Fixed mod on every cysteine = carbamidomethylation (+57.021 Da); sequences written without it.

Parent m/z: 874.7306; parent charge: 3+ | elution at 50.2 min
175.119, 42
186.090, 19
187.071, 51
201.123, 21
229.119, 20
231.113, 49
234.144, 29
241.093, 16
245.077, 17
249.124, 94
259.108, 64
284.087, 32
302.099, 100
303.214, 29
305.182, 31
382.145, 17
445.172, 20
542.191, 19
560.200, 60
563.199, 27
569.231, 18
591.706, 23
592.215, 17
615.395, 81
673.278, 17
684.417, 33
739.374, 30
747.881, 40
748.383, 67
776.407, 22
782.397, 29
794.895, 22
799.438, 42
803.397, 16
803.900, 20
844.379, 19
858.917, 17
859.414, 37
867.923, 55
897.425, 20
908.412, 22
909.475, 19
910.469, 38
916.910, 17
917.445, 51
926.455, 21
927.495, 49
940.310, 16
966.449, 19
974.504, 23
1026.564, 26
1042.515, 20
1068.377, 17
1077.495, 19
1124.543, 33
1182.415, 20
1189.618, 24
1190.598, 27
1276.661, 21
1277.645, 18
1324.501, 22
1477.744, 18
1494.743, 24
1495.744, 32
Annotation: y(1) +R = 175.119; y(2) +K = 303.214; y(5) +PSK = 615.395; y(6) +S(+79.97) = 782.397; y(7) +D = 897.425; y(9) +VQ = 1124.543; y(15)^2+ = 916.910; y(16)^2+ +V = 966.449; y(6)-98 = 684.417; y(7)-98 = 799.438; y(8)-98 = 927.495; y(9)-98 = 1026.564; y(10)-98 = 1189.618; y(11)-98 = 1276.661; y(13)-98 = 1477.744; y(13)-98^2+ = 739.374; y(14)-98^2+ = 803.397; y(15)-98^2+ = 867.923; y(15)-17^2+ = 908.412; y(16)-98^2+ = 917.445; b(2)-18 = 259.108; b(4)-18 = 445.172; b(5)-18 = 560.200; b(6)-18 = 673.278; a(2) = 249.124; int GE = 187.071; int DL-28 = 201.123; int DL = 229.119; int ED = 245.077; int GED-18 = 284.087; int GED = 302.099; y(14)-98^2+ isotope = 803.900
Match: EFGEDLVEQNSSYVQDS(+79.97)PSKKR
Estimated confidence: firm, 98%
Mods: phosphorylation on S17 | Theoretical neutral mass: 2621.1647 Da | Explained intensity: 59% | Backbone bonds with an ion: 8 of 21

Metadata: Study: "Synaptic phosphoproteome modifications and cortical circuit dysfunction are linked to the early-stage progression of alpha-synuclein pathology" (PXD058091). Sample: Mus musculus. Conditions of this sample: strain: C57; material: sensorimotor cortex homogenate; treatment: monomeric alpha-synuclein (control); time: 3 months post-injection; extract: phosphopeptide enrichment (PolyMAC). Digestion was done with trypsin. Instrument and fragmentation method: Orbitrap Fusion Lumos, HCD.